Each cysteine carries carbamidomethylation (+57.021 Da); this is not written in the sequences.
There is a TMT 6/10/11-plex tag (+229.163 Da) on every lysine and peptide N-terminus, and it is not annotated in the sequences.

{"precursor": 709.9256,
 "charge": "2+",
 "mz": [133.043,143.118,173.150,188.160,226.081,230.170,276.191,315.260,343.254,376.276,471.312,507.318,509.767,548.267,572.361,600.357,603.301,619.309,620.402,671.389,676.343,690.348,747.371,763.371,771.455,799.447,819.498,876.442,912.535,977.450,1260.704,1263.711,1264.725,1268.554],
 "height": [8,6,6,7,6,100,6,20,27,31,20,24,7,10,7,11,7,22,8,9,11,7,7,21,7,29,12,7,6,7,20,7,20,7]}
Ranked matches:
1. LQEAQIMK [99%]
Modified residues: only the fixed ones
Theoretical neutral mass: 1417.8369 Da
Matched intensity: 61%
Protein: Tyrosine-protein kinase Yes (YES1, P07947)
Protein's organism: Homo sapiens
Measured neutral mass: 1417.837 Da
Annotation: intact tag = 230.170, y1 = 376.276, b5 = 799.447, b1 = 343.254, y2 = 507.318, b2 = 471.312, a1 = 315.260, y5 = 819.498, b3 = 600.357, b4 = 671.389, y3 = 620.402, a3 = 572.361, a5 = 771.455, b6 = 912.535

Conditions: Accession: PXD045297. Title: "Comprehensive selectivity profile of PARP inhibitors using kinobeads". The origin of the sample is Homo sapiens. Conditions of this sample: material: lysate mix of HEK293, K-562, HepG2 cells and placenta; method: kinobeads pull-down, TMT labelled. Proteins were cut into peptides with trypsin.